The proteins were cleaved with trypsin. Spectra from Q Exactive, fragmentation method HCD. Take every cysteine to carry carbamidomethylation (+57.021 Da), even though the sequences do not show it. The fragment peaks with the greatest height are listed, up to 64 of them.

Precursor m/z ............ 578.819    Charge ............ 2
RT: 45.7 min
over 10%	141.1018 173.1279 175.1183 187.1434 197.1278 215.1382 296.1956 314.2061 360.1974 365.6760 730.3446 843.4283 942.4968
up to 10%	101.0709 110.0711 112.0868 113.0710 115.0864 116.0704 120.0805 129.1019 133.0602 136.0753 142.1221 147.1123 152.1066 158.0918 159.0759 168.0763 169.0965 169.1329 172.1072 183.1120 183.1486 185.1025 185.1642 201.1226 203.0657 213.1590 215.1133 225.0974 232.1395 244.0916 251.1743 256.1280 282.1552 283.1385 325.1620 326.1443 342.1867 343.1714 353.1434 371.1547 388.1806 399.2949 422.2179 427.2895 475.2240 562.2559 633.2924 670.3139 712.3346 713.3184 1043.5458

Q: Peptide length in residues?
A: The peptide has 11 residues.

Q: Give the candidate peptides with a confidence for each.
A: ITVLPASDQGR
Conf.: confident

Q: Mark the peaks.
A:
* 730.3446 = y7
* 197.1278 = b2-H2O
* 296.1956 = b3-H2O
* 360.1974 = y3
* 215.1382 = b2
* 187.1434 = a2
* 314.2061 = b3
* 843.4283 = y8
* 365.6760 = y7^2+
* 942.4968 = y9
* 173.1279 = int. TV-CO
* 175.1183 = y1
* 141.1018 = int. PA-CO
* 158.0918 = y1-NH3
* 633.2924 = y6
* 169.0965 = int. PA
* 201.1226 = int. TV
* 562.2559 = y5
* 399.2949 = a4
* 371.1547 = int. PASD
* 185.1642 = int. VL-CO
* 427.2895 = b4
* 256.1280 = int. PAS
* 422.2179 = y8^2+
* 101.0709 = immonium Q
* 112.0868 = immonium R-NH3
* 713.3184 = y7-NH3
* 343.1714 = y3-NH3
* 232.1395 = y2
* 342.1867 = y3-H2O
* 1043.5458 = y10
* 712.3346 = y7-H2O
* 213.1590 = int. VL
* 203.0657 = int. SD
* 475.2240 = y4
* 215.1133 = y2-NH3
* 244.0916 = int. DQ
* 183.1120 = int. TV-H2O
* 159.0759 = int. AS

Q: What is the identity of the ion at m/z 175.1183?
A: The identity of the m/z 175.1183 peak is y1: the last residue (R), charge 1+.